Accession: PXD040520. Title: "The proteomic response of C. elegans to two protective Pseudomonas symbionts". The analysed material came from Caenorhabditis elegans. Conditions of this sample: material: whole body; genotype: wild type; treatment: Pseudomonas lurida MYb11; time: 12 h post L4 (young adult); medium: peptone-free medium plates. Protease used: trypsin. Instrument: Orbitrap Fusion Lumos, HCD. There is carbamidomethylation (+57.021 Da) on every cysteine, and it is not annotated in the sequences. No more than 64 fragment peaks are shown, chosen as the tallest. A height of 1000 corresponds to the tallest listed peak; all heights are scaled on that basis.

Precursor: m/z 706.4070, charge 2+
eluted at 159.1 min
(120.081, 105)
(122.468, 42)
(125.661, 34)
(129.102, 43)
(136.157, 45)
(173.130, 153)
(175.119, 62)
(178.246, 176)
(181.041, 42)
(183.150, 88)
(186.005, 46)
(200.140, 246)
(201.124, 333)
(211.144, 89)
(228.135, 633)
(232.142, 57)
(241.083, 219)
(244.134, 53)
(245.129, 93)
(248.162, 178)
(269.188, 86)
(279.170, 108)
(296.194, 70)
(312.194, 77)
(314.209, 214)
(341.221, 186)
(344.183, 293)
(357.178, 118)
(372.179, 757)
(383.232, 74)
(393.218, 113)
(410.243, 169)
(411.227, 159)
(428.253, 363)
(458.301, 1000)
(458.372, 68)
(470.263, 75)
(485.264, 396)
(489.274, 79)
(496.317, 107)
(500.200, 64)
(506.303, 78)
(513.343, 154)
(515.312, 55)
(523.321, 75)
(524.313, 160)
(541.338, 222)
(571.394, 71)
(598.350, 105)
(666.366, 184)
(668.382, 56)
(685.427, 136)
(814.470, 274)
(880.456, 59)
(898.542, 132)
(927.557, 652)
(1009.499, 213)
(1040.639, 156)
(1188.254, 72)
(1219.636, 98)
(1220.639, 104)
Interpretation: [Acetyl]-TDLIIENIPLTK
Conf.: confident
Modifications: acetylation on the N-terminus | Monoisotopic mass: 1410.7970 Da | Precursor mass error: +1.7 ppm | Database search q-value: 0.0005 | Protein: CHK kinase-like domain-containing protein (C29F7.2, O17621) | Protein's organism: Caenorhabditis elegans | Precursor neutral mass: 1410.799 Da | Order not fixed by the main ion series: T1-L3, N7-I8, P9-L10, T11-K12
Annotated peaks: 248.162 y2, 458.301 y4, 685.427 y6, 814.470 y7, 927.557 y8, 1040.639 y9, 372.179 b3, 485.264 b4, 598.350 b5, 129.102 y1-H2O, 241.083 b2-H2O, 344.183 a3, 183.150 int(IP-CO), 200.140 int(NI-CO), 211.144 int(IP), 228.135 int(NI), 312.194 int(PLT), 357.178 int(IEN), 470.263 int(IIEN)